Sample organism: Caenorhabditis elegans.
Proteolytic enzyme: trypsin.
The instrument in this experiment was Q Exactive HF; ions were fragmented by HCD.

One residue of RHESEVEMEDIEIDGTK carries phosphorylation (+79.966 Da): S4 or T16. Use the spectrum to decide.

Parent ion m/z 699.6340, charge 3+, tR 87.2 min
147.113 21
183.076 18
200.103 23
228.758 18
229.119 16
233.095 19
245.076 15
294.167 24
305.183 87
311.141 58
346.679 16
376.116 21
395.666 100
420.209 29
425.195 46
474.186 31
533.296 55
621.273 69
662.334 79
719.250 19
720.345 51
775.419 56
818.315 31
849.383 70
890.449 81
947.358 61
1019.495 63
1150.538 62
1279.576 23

The modification is located at S4, i.e. RHES(ph)EVEMEDIEIDGTK. There is a fit between y3 at 305.183, y6 at 662.334 and y8 at 890.449 and S4, and none between y3 at 305.183, y6 at 662.334 and y8 at 890.449 and T16.

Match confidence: near certain, 99%
Peak assignments:
- y1, 147.113
- EV internal, 229.119
- ED internal, 245.076
- b2, 294.167
- y3, 305.183
- b5-H3PO4++, 311.141
- MED internal, 376.116
- y4, 420.209
- b7-H3PO4++, 425.195
- b7++, 474.186
- y5, 533.296
- b5-H3PO4, 621.273
- y6, 662.334
- b5, 719.250
- b6-H3PO4, 720.345
- y7, 775.419
- b6, 818.315
- b7-H3PO4, 849.383
- y8, 890.449
- b7, 947.358
- y9, 1019.495
- y10, 1150.538
- y11, 1279.576